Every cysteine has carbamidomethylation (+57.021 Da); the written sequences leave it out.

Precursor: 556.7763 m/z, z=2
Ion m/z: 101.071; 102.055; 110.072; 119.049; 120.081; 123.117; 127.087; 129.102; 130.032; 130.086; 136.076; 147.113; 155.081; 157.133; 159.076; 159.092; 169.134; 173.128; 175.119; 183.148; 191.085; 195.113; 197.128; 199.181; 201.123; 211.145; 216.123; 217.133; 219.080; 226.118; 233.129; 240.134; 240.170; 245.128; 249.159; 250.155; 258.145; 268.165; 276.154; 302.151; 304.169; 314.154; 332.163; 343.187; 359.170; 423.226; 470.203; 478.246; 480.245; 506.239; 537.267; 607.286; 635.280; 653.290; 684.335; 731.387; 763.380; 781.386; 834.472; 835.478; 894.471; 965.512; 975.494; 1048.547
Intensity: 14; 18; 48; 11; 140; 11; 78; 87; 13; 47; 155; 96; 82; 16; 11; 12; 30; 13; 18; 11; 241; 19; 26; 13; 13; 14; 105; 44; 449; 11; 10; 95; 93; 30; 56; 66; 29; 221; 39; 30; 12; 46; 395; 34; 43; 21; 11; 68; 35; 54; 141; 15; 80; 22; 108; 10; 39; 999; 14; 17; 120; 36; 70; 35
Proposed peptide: M[Oxidation]ALPFGGFEK
Certainty: 99%
Chemical formula: C52H77N11O14S
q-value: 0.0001
Source protein: Myozenin-1b isoform X1 (myoz1b, A0AC58GV91)
Neutral mass: 1111.538 Da
Annotation: 147.11 -> y1+, 276.15 -> y2+, 423.23 -> y3+, 480.25 -> y4+, 537.27 -> y5+, 684.34 -> y6+, 781.39 -> y7+, 894.47 -> y8+, 965.51 -> y9+, 219.08 -> b2+, 332.16 -> b3+, 129.10 -> y1-H2O+, 130.09 -> y1-NH3+, 258.15 -> y2-H2O+, 763.38 -> y7-H2O+, 155.08 -> b2-CH4SO+, 268.17 -> b3-CH4SO+, 314.15 -> b3-H2O+, 191.09 -> a2+, 304.17 -> a3+, 183.15 -> int LP-CO, 211.15 -> int LP, 217.13 -> int PF-CO, 245.13 -> int PF, 302.15 -> int PFG, 359.17 -> int PFGG, 506.24 -> int PFGGF, 635.28 -> int PFGGFE, 102.06 -> Imm-E, 120.08 -> Imm-F

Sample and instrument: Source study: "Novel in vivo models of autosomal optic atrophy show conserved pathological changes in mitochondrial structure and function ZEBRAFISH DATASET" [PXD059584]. Sample organism: Danio rerio. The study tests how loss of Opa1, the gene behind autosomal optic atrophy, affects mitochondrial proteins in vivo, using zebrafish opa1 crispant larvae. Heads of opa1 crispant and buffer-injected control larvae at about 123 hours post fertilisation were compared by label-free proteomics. Sample conditions: material: larval heads. The peptides result from digestion with trypsin. The mass spectrometer was Q Exactive. Fragment peaks have been charge-reduced to 1+ wherever their charge could be determined.